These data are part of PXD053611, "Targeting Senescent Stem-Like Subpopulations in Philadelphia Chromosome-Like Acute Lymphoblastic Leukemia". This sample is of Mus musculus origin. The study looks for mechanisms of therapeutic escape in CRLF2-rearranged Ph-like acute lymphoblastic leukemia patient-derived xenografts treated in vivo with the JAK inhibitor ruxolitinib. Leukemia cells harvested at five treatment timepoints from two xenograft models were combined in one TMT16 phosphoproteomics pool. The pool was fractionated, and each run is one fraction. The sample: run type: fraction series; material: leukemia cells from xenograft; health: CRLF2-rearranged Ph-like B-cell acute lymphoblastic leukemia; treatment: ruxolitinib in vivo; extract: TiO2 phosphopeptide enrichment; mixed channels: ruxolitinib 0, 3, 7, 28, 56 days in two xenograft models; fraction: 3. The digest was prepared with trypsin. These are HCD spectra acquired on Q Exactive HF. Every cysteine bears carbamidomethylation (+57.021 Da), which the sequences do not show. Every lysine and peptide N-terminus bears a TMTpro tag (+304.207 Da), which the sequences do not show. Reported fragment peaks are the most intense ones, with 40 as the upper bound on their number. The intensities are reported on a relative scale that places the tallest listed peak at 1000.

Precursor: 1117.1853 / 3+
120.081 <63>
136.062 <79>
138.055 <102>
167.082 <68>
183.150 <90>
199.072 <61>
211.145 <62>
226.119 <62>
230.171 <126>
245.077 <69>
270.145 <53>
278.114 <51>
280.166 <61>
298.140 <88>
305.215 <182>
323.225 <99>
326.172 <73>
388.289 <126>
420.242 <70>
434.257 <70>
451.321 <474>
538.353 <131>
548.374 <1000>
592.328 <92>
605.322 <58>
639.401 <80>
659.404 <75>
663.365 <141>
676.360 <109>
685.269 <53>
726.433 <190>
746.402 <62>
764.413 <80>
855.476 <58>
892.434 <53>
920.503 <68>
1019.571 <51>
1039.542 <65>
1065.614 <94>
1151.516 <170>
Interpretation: DTAATFQSVDGS[+79.9663]PQAEQS[+79.9663]PLESTSK (prob. 50%); alternatively DTAATFQS[+79.9663]VDGSPQAEQS[+79.9663]PLESTSK (prob. 20%); alternatively DTAATFQS[+79.9663]VDGS[+79.9663]PQAEQSPLESTSK (prob. 15%)
Protein match: Zinc finger C3HC-type protein 1 (Zc3hc1, Q80YV2) | Location: 51-75 | Species: Mus musculus | Precursor neutral mass: 3348.534 Da
Labelled peaks (best match):
451.32 → y1
538.35 → y2
639.40 → y3
726.43 → y4
855.48 → y5
1065.61 → y7
420.24 → b1
592.33 → b3
663.37 → b4
764.41 → b5
1039.54 → b7
746.40 → b5-H2O
120.08 → immonium F
305.22 → cleaved tag